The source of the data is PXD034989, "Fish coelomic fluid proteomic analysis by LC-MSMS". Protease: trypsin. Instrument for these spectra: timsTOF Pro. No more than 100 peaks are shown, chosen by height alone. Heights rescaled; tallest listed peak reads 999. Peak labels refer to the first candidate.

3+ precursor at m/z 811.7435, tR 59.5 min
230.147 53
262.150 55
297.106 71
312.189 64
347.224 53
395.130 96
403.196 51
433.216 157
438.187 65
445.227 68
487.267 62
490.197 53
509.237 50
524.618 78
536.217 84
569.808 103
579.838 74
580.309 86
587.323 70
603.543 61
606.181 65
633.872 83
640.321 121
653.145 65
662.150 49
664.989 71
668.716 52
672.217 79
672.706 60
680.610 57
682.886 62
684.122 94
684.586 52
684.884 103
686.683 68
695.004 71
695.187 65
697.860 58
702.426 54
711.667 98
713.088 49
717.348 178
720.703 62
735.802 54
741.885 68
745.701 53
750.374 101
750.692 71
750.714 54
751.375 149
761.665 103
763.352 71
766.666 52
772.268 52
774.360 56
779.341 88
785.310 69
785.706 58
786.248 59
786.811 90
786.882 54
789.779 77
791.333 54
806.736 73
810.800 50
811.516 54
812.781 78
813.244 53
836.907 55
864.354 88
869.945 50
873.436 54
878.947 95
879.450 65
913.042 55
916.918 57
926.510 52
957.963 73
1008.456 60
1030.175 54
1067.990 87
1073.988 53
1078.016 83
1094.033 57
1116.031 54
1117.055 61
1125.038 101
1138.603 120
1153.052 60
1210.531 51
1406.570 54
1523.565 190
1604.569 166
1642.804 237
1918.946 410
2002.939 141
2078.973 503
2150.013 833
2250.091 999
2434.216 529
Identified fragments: y2-H2O at 230.147; y3 at 347.224; IC(cam)DT internal at 490.197; y10^2+ at 569.808; y6 at 702.426; y13^2+ at 741.885; y15-NH3^2+ at 869.945; y8 at 926.510; y19-H2O^2+ at 1116.031; y19^2+ at 1125.038; y10 at 1138.603; y14 at 1642.804; y16 at 1918.946; y17 at 2078.973; y18 at 2150.013
Assignment: AIVAC(cam)YIC(cam)DTKPDSHEILVTK 0.90
Modified residues: carbamidomethylation on C5 and carbamidomethylation on C8 | Chemical formula: C106H173N27O34S2 | Matched intensity: 26% | Cleavages seen: 10 of 20 | Measured neutral mass: 2432.209 Da | Residues the ladder does not order: A1-I2, Y6-I7, D9-K11, P12-D13, S14-H15, E16-L18, V19-K21